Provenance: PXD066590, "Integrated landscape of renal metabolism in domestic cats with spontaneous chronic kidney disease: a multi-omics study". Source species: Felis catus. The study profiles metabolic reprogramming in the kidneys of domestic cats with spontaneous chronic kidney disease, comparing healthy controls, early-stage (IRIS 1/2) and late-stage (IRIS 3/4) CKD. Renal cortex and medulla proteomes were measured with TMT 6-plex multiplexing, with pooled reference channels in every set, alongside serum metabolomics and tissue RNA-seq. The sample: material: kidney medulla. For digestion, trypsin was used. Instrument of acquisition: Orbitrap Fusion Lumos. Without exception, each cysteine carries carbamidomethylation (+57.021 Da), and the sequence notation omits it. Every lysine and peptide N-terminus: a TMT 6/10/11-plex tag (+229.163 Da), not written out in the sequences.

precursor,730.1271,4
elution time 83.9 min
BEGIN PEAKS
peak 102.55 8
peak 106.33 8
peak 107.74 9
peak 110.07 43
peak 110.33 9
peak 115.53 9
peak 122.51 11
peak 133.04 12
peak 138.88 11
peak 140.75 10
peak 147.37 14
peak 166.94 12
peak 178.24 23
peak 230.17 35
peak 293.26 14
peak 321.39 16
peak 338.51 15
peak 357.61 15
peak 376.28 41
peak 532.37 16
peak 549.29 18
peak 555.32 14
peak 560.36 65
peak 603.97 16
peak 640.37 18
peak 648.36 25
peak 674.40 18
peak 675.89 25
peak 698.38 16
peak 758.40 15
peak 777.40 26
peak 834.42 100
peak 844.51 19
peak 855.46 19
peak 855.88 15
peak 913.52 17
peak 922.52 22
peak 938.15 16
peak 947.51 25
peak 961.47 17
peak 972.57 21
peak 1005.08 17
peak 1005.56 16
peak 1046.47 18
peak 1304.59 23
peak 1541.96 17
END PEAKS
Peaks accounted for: 110.07: immonium H, 133.04: immonium C(cam), 230.17: intact tag, 376.28: y1, 549.29: b3, 555.32: y8(2+), 560.36: y3, 640.37: y10(2+), 648.36: b4, 674.40: y4, 675.89: y11(2+), 777.40: b5, 834.42: b6, 844.51: y6, 855.46: y15(2+), 947.51: b7, 972.57: y7
Candidates:
* MSTVEGICTSGSQAIGHQGINPSK	99%
Calculated mass: 2916.4839 Da
Mass error: -1.6 ppm
Explained intensity: 55%
Bonds covered: 14 of 23
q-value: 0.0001